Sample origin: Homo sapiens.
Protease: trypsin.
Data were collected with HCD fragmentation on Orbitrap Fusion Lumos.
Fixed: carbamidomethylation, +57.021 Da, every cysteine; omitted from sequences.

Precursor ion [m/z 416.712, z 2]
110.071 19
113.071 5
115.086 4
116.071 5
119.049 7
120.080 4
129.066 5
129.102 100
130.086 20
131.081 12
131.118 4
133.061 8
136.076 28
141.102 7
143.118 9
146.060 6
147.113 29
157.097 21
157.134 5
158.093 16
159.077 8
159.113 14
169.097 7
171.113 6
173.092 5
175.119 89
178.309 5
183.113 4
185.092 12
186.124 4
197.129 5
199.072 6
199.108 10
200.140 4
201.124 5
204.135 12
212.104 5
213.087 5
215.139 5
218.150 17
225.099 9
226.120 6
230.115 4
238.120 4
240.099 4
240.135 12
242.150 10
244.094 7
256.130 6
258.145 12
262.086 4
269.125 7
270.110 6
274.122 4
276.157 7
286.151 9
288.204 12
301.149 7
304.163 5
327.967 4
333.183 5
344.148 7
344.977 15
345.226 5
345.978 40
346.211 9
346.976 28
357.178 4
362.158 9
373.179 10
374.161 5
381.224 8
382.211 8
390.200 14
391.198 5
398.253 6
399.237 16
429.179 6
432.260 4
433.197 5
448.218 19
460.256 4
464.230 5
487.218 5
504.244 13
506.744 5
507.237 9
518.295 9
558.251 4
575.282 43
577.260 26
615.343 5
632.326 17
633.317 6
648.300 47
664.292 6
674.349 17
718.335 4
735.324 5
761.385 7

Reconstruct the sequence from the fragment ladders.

The neutral mass is 831.409 Da for the 2+ precursor at m/z 416.712.

Reading the y ions from the C-terminus, with water plus a proton (19.018) as the start:
y1 147.113: +128.095 = K
y2 276.157: +129.044 = E
y3 333.183: +57.026 = G
y4 390.200: +57.017 = G
y5 504.244: +114.044 = N
y6 575.282: +71.038 = A
y7 674.349: +99.067 = V
y8 761.385: +87.036 = S
What remains between the final y ion and the whole peptide (MH+)? 71.03 = A

b series, read from the N-terminus, starting from a proton (1.007):
b2 159.077: +158.070 = tentatively A + S, or G + T, order unknown
b3 258.145: +99.068 = V

The matched sequence, ASVANGGEK, has a theoretical mass of 831.409 Da.

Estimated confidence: very strong, 99%
Identified fragments: y1 (147.11), y2 (276.16), y3 (333.18), y4 (390.20), y5 (504.24), y6 (575.28), y7 (674.35), y8 (761.39), b2 (159.08), b3 (258.15), y1-H2O (129.10), y1-NH3 (130.09), y4-NH3 (373.18), y5-NH3 (487.22), y6-NH3 (558.25), b3-H2O (240.14), a2 (131.08)
Probably mixed in: SHHANSPTAGAAK/3 at m/z 416.87, with y2 (218.15), b2 (225.10), y4 (346.21), b3 (362.16), b4 (433.20), y6 (518.30)